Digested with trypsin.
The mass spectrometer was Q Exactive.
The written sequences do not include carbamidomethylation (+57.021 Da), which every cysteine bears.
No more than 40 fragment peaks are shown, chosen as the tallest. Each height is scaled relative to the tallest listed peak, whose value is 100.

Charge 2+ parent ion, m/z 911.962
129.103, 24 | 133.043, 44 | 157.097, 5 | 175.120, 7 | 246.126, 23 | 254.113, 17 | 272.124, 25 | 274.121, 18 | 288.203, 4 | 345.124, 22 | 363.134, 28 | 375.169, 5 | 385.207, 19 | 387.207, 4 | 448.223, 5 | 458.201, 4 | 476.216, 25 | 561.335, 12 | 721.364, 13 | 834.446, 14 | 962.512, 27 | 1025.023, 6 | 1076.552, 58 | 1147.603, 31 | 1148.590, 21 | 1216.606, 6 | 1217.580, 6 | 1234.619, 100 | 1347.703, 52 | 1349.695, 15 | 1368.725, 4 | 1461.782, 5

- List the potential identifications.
  1. TTCIISANGALCTATLR | 0.99

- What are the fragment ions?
  133.043 -> C(cam) immonium; 175.120 -> y1; 246.126 -> internal CI-CO; 274.121 -> internal CI; 288.203 -> y2; 345.124 -> b3-H2O; 363.134 -> b3; 375.169 -> internal TCI; 387.207 -> internal CII; 448.223 -> a4; 458.201 -> b4-H2O; 476.216 -> b4; 561.335 -> y5; 721.364 -> y6; 834.446 -> y7; 962.512 -> y9; 1076.552 -> y10; 1147.603 -> y11; 1216.606 -> y12-H2O; 1217.580 -> y12-NH3; 1234.619 -> y12; 1347.703 -> y13

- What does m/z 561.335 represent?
  m/z: 561.335 | Ion: y5 | Description: the last 5 residues (TATLR), charge 1+

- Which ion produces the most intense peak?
  m/z 1234.619 is assigned as y12, that is, the last 12 residues (SANGALCTATLR), charge 1+.

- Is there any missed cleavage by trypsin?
  Missed cleavages: none.